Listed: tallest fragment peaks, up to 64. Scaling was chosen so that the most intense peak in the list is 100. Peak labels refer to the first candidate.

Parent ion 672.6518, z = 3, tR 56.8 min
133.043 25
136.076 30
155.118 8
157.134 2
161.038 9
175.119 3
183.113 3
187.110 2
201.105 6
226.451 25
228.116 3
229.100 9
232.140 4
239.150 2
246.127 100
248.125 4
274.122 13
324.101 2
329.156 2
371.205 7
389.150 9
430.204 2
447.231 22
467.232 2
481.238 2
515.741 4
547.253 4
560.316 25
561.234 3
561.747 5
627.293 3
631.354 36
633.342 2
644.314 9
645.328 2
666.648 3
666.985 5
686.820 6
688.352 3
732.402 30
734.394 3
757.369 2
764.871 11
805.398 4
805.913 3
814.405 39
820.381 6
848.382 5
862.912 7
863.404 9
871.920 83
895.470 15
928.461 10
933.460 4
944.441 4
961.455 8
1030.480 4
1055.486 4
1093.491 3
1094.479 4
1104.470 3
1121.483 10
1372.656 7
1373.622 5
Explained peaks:
  175.119 y1
  232.140 y2
  447.231 y4
  560.316 y5
  631.354 y6
  732.402 y7
  895.470 y8
  1055.486 y9
  686.820 y12++
  764.871 y13++
  814.405 y14++
  871.920 y15++
  928.461 y16++
  274.122 b2
  389.150 b3
  644.314 b5
  961.455 b8
  1121.483 b9
  329.156 y3-NH3
  430.204 y4-NH3
  805.398 y14-H2O++
  862.912 y15-H2O++
  863.404 y15-NH3++
  627.293 b5-NH3
  1104.470 b9-NH3
  133.043 a1
  246.127 a2
  933.460 a8
  1093.491 a9
  666.648 parent-H2O+++
  324.101 int(YC(cam))
  371.205 int(DVR)
  136.076 Y immonium
  666.985 parent-H2O+++ isotope
Candidate sequences:
  C(cam)IDVRPGYC(cam)YTALTNGR, 99%
Chemical formula: C85H134N26O27S2; Calculated monoisotopic mass: 2014.9353 Da; Mass error: -0.9 ppm; Backbone bonds with an ion: 13 of 16; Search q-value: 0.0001; Protein match: Fibrillin-1 (FBN1, P35555); Organism: Homo sapiens; Order taken from the database: P6-Y8, T14-N15

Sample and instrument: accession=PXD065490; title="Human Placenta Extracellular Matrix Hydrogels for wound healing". This one is from Homo sapiens. Experimental condition: material: decellularized placental extracellular matrix. enzyme=trypsin. The mass spectrometer was Orbitrap Exploris 480.